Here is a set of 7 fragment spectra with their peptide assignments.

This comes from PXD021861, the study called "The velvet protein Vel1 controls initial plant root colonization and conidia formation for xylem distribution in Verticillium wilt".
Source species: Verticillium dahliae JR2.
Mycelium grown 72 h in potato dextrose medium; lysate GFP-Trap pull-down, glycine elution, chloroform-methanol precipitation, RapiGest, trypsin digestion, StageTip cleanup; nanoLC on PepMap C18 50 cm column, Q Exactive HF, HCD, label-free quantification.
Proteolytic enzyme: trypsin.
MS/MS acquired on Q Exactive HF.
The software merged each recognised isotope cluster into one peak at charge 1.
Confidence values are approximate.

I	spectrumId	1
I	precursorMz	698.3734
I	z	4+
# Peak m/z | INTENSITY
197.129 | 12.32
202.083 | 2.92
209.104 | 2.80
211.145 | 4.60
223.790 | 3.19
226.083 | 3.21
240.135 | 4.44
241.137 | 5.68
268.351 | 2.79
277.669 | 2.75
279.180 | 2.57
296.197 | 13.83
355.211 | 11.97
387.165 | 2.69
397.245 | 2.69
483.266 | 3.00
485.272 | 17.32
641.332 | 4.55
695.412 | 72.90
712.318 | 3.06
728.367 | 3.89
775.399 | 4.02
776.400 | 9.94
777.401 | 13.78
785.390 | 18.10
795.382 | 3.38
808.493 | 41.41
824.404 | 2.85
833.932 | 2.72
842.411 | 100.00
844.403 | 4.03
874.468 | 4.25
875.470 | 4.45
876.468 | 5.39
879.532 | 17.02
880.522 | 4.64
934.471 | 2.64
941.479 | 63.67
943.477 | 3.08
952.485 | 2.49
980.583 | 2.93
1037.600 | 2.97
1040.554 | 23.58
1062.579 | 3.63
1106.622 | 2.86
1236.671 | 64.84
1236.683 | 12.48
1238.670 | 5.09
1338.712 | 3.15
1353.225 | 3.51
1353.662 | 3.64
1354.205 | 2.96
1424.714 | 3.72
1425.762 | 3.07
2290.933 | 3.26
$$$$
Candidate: KPASTPLIATGSNQSTPVVVGGSSAQHAK (confident, 99%)
Bond coverage: 17 of 28
Annotation: y9 = 842.41, b7 = 695.41, y13 = 1236.67, y10 = 941.48, b8 = 808.49, y11 = 1040.55, y8 = 785.39, b5 = 485.27, b9 = 879.53, int. PVV = 296.20, int. PV = 197.13, y3 = 355.21, b13 = 1238.67, int. PL = 211.15, y6 = 641.33, y7 = 728.37, y4 = 483.27, b11 = 1037.60, b10 = 980.58, int. SN = 202.08, b12-H2O = 1106.62, y9-H2O = 824.40, int. HA = 209.10, y17++ = 833.93, int. TPVV = 397.25, int. GSNQ = 387.17, b3-H2O = 279.18

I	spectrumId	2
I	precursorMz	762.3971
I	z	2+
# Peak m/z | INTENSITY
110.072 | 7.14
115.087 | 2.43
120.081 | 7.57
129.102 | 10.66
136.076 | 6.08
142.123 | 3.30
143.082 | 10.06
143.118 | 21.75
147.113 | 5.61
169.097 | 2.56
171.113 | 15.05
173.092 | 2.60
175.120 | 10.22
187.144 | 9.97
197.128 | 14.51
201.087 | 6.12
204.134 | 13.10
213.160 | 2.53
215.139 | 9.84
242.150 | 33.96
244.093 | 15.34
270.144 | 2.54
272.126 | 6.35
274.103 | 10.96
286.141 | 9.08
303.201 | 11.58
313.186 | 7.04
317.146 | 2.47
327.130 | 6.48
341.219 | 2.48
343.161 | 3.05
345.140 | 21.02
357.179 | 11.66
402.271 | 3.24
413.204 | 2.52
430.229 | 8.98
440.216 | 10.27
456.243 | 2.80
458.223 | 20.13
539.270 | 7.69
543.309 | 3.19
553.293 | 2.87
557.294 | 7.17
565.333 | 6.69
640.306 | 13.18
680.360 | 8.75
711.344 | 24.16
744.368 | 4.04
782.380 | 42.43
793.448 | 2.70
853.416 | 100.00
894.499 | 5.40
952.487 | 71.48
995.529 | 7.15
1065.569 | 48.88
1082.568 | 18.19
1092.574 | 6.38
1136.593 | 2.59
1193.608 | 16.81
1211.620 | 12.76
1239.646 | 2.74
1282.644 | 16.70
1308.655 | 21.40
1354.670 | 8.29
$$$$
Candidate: AAVAESTTIDYVVGK (fairly confident, 90%)
Bond coverage: 13 of 14
Annotation: b3 = 242.15, y10 = 1082.57, y11-H2O = 1193.61, y12 = 1282.64, y2 = 204.13, y11 = 1211.62, y3 = 303.20, y1-H2O = 129.10, b2 = 143.08, y6 = 680.36, y9 = 995.53, b4 = 313.19, y5 = 565.33, Y immonium = 136.08, y1 = 147.11, y8 = 894.50, y4 = 402.27, y7 = 793.45, a2 = 115.09

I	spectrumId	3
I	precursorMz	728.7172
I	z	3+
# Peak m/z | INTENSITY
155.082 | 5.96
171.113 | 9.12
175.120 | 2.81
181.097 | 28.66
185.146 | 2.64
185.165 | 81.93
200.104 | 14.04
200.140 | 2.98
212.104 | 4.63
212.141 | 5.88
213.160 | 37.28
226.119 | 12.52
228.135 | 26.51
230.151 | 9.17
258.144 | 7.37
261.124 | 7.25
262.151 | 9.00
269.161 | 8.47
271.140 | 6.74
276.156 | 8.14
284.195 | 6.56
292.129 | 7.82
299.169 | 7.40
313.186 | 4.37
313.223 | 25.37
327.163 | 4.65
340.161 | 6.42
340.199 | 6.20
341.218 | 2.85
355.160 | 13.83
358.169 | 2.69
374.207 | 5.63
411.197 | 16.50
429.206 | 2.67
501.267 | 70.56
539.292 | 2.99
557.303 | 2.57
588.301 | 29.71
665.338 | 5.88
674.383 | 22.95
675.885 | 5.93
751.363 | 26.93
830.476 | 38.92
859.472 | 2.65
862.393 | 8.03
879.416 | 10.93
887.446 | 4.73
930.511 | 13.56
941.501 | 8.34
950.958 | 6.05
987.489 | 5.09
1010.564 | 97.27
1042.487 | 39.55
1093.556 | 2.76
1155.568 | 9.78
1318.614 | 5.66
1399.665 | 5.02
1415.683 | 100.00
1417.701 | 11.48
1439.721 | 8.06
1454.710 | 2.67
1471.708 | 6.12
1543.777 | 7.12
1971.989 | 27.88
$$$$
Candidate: IVAGAAGTKPYIYQYSPQEK (confident, 99%)
Bond coverage: 13 of 19
Annotation: y11 = 1415.68, a2 = 185.17, y4 = 501.27, y8 = 1042.49, b2 = 213.16, y5 = 588.30, y18 = 1971.99, y6 = 751.36, int. VAG = 228.14, a4 = 313.22, int. AGA = 200.10, int. PQE = 355.16, int. PQ = 226.12, y7 = 879.42, y9 = 1155.57, int. TK = 230.15, int. VA = 171.11, y2 = 276.16, y7-NH3 = 862.39, int. YQ = 292.13, int. VAGA = 299.17, y2-H2O = 258.14, int. PY = 261.12, y12 = 1543.78, int. AGAA = 271.14, b3 = 284.20, int. TK-H2O = 212.14, y10 = 1318.61, int. PYI = 374.21, b4 = 341.22

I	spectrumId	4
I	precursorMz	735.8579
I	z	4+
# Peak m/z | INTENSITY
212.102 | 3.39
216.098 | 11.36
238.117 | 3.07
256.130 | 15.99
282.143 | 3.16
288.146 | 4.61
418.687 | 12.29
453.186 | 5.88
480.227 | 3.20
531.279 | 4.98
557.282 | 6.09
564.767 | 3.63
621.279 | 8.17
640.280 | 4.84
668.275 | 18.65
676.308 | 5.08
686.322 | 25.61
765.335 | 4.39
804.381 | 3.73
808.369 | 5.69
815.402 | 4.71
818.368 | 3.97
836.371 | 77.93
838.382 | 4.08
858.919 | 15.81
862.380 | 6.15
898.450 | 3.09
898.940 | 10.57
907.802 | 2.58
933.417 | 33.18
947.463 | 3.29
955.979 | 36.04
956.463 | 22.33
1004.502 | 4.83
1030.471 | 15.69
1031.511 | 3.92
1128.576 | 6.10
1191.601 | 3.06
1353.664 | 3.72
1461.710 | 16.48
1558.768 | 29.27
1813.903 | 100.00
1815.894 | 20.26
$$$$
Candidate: SQWEHPAPPPPSAPPVGPRPGDEHSGTR (fairly confident, 90%)
Bond coverage: 13 of 27
Annotation: y18 = 1813.90, b7 = 836.37, y19++ = 955.98, b8 = 933.42, y15 = 1558.77, y6 = 686.32, b5 = 668.28, y14 = 1461.71, int. PSA = 256.13, y17++ = 858.92, b9 = 1030.47, b7++ = 418.69, b2 = 216.10, y18-NH3++ = 898.94, y23-NH3++ = 1128.58, y5 = 557.28, int. WEH = 453.19, a7 = 808.37, a5 = 640.28, y20++ = 1004.50, y16++ = 815.40, b6 = 765.34, b7-H2O = 818.37, y19-NH3++ = 947.46, int. PPS = 282.14, y18-H2O++ = 898.45, int. PSA-H2O = 238.12

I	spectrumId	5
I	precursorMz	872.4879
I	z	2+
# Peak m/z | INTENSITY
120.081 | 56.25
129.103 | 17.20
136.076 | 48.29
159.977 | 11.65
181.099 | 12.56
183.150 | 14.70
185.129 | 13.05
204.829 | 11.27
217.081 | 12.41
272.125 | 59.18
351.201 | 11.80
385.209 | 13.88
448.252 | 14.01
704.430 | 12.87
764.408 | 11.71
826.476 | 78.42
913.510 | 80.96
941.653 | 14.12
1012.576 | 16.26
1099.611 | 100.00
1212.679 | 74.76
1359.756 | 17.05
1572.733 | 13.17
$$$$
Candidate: DGVLFLSVSPGLVEVGR (fairly confident, 90%)
Bond coverage: 7 of 16
Organism: Verticillium dahliae
Annotation: y11 = 1099.61, y9 = 913.51, y8 = 826.48, y12 = 1212.68, b3 = 272.13, F immonium = 120.08, y13 = 1359.76, y10 = 1012.58, y9-H2O++ = 448.25, b4 = 385.21

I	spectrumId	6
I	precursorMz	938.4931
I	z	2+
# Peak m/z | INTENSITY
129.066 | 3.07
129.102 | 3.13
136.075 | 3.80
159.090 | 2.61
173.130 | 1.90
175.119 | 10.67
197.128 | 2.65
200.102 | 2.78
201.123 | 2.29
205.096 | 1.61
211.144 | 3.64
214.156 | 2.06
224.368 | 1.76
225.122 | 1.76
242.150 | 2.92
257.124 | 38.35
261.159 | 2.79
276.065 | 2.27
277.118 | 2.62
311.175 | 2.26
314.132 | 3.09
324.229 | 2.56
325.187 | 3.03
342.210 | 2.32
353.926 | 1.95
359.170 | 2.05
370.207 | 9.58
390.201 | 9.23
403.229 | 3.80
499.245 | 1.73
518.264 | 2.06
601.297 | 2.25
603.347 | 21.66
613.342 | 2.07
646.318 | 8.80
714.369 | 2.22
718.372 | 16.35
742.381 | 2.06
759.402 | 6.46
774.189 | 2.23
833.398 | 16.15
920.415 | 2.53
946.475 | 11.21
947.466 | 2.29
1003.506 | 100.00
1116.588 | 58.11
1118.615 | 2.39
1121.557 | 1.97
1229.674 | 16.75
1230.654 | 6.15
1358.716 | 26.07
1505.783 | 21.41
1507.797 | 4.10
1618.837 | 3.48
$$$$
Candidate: GAQIFEILGLDDSIVER isolated at M+1 (fairly confident, 90%)
Bond coverage: 13 of 16
Annotation: y9 = 1003.51, y10 = 1116.59, b3 = 257.12, y12 = 1358.72, y5 = 603.35, y13 = 1505.78, y11 = 1229.67, y6 = 718.37, y7 = 833.40, y8 = 946.48, y1 = 175.12, b4 = 370.21, int. IFE = 390.20, b6 = 646.32, b7 = 759.40, y3 = 403.23, b2 = 129.07, int. QI = 242.15, int. IF = 261.16, int. AQ = 200.10, int. FE = 277.12, a4 = 342.21, int. SI = 201.12, int. QIFE = 518.26, b7-NH3 = 742.38, int. QI-CO = 214.16, int. SI-CO = 173.13

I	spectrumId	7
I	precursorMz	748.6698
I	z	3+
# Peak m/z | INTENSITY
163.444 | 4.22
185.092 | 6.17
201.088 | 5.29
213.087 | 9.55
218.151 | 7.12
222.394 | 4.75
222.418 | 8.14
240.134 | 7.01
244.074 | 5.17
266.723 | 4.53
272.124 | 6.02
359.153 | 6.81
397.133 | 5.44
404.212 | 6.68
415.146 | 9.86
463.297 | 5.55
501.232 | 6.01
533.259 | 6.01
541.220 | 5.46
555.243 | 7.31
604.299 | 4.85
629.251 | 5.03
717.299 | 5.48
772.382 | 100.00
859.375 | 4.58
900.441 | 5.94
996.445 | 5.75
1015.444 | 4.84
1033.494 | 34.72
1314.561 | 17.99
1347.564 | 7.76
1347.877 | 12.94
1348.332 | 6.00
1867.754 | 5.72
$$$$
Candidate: SAAESAEAAAAPDSDGAPAAEADAK (fairly confident, 90%)
Bond coverage: 10 of 24
Organism: Verticillium dahliae
Annotation: y8 = 772.38, y14 = 1314.56, int. PDSD = 415.15, int. PD = 213.09, int. PAAEAD = 555.24, y2 = 218.15, int. AAP = 240.13, b4 = 359.15, y4 = 404.21, int. PD-CO = 185.09, int. AAE = 272.12, y5 = 533.26, y10 = 900.44, b8 = 717.30, int. AE = 201.09, y6 = 604.30, b10 = 859.38